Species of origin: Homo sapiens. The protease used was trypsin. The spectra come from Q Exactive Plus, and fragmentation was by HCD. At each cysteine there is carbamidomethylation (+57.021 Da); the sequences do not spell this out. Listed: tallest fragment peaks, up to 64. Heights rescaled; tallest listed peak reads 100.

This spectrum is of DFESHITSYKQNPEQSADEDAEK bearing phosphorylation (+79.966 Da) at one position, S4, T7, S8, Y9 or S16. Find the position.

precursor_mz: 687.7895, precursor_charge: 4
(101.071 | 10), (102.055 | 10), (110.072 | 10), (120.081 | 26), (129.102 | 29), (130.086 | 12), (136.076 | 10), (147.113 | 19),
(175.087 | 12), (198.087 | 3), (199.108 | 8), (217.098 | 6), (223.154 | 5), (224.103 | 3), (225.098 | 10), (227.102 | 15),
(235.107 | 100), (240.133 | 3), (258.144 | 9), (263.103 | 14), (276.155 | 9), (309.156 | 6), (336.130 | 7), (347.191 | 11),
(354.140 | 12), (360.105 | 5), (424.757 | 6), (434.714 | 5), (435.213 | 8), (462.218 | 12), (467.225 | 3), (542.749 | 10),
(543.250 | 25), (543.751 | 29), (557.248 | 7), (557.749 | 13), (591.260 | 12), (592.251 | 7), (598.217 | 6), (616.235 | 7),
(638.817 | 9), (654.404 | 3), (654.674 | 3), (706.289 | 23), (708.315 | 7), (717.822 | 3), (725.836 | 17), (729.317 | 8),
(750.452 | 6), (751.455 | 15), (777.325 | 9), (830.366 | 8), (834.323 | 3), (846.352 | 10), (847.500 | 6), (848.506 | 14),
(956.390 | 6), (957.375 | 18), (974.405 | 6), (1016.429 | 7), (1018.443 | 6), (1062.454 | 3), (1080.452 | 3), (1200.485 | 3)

S16 bears the modification, and the peptide is DFESHITSYKQNPEQS[Phospho]ADEDAEK. The site that agrees with b12^2 at 725.836 and b9 at 1080.452 is S16 and not Y9. b12^2 at 725.836 and b9 at 1080.452: consistent with S16, not with S8. b12^2 at 725.836, b7 at 830.366 and b9 at 1080.452 can be explained by S16 but not by T7.

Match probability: 0.98
Marked peaks:
a2	235.107
y1-H2O	129.102
immonium F	120.081
y6	706.289
y1	147.113
b12^2	725.836
int. PE	227.102
b2	263.103
y4	462.218
y1-NH3	130.086
y5	591.260
int. ESH	354.140
y3	347.191
y8-H3PO4	846.352
immonium Q	101.071
immonium E	102.055
int. SH	225.098
immonium Y	136.076
immonium H	110.072
y2-H2O	258.144
y2	276.155
y7	777.325
b6	729.317
int. PE-CO	199.108
b7	830.366
int. ESH-H2O	336.130
b5	616.235
y9-H3PO4	974.405
int. DED	360.105
int. ESHI	467.225
b9	1080.452
b9-H2O	1062.454